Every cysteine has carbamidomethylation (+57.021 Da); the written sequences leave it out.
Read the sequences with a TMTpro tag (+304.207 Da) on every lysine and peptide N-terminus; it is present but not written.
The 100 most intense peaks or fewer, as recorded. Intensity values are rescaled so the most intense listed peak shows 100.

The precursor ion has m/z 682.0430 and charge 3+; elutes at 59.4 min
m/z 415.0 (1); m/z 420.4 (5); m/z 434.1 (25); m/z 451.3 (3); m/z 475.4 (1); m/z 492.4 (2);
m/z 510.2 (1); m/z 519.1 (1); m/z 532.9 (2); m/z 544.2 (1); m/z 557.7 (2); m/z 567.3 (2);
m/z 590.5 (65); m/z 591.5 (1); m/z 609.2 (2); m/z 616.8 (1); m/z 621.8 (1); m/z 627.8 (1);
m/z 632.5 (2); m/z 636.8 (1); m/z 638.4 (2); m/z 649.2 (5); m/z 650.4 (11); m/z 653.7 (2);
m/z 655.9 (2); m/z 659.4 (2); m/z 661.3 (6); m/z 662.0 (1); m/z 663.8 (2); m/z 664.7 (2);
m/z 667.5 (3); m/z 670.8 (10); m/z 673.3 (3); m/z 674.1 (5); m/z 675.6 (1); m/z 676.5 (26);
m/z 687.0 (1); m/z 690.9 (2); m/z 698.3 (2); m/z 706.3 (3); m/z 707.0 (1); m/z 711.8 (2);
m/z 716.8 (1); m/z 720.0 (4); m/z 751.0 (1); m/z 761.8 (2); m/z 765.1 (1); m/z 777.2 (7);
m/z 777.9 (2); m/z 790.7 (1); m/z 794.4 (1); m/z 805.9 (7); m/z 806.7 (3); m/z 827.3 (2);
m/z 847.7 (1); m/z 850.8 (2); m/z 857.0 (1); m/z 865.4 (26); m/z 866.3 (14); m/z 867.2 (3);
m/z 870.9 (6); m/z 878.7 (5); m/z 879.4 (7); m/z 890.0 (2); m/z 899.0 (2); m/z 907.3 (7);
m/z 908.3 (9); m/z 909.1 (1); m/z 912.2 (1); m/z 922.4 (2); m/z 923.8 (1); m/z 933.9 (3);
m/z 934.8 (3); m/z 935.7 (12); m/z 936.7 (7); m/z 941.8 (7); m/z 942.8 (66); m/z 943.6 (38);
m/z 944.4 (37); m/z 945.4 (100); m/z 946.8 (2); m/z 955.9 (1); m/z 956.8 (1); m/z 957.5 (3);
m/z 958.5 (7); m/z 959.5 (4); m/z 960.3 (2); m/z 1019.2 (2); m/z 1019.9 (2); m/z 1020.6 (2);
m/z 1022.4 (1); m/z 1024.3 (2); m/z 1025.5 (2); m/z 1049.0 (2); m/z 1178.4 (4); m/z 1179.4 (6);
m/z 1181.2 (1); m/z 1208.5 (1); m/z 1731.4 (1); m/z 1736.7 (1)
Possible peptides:
#1 EKPTDMQNFGLR	high, 99%
Formula: C77[13C]14H148N20[15N]4O26S | Precursor error: +0.2 ppm | Bonds covered: 7 of 11 | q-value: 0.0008 | From protein: SWI/SNF complex subunit SMARCC2 (SMARCC2, Q8TAQ2) | Neutral mass: 2043.107 Da | Order taken from the database: P3-D5, N8-G10
What each peak is:
ion	m/z
b(1)	434.1
b(5)^2	590.5
b(6)^2	655.9
b(7)^2	720.0
y(11)^2	805.9
y(7)	865.4
b(10)^2	878.7
b(11)^2	935.7
b(3)-18	945.4
y(10)	1178.4
b(5)	1179.4

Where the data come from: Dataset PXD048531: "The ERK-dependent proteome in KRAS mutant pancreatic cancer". Taxon: Homo sapiens. Sample details: material: cultured cells; health: pancreatic ductal adenocarcinoma (KRAS mutant); extract: total peptides (global proteome); multiplexed conditions: SCH772984 1 uM vs vehicle (DMSO), 1 h and 24 h; fraction: 8. The digesting enzyme was trypsin. Spectra were recorded on Orbitrap Fusion Lumos using CID fragmentation. Fragment m/z values are accurate only to about 0.5.